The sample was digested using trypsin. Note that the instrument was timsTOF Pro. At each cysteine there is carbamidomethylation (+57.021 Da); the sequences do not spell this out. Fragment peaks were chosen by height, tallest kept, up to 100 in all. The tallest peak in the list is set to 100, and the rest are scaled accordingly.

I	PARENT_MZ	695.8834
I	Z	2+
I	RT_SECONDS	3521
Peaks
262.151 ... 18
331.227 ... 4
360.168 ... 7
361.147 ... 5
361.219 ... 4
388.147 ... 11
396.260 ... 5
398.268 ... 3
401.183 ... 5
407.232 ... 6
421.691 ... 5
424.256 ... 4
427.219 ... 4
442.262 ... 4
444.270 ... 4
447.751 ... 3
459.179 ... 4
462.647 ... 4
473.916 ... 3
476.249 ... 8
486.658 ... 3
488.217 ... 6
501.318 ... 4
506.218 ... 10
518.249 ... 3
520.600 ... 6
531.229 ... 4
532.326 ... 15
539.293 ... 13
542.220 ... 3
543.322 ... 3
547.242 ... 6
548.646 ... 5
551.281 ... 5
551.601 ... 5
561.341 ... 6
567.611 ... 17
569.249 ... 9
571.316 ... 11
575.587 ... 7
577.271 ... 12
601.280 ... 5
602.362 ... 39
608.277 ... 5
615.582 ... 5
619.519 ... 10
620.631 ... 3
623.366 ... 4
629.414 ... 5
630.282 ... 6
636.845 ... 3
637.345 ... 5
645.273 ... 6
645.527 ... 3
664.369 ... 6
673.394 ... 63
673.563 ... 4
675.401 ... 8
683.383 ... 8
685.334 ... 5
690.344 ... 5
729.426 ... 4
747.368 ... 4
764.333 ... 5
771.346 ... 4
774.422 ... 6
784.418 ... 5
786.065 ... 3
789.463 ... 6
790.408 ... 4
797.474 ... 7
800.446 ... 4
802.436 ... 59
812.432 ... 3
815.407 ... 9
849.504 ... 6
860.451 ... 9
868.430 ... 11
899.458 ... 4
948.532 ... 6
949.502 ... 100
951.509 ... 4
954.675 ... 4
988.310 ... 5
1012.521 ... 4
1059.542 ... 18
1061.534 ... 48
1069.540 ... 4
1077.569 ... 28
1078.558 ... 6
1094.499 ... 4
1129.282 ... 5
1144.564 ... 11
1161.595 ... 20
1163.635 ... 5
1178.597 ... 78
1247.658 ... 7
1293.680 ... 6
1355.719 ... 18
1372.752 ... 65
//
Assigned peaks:
262.151 y2
361.219 y3
602.362 y6
673.394 y7
802.436 y8
949.502 y9
1077.569 y10
539.293 y10++
1178.597 y11
442.262 b4
860.451 b8
784.418 y8-H2O
1059.542 y10-H2O
1161.595 y11-NH3
637.345 y12-H2O++
424.256 b4-H2O
571.316 b5-H2O
899.458 b9-H2O
Match: VLTQFEAAGLVSR (confident)
Elemental formula: C62H103N17O19
Calculated monoisotopic mass: 1389.7616 Da
Intensity explained: 45%
Cleavages seen: 9 of 12
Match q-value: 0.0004
Order not shown by the fragments: V1-L2, G9-L10, S12-R13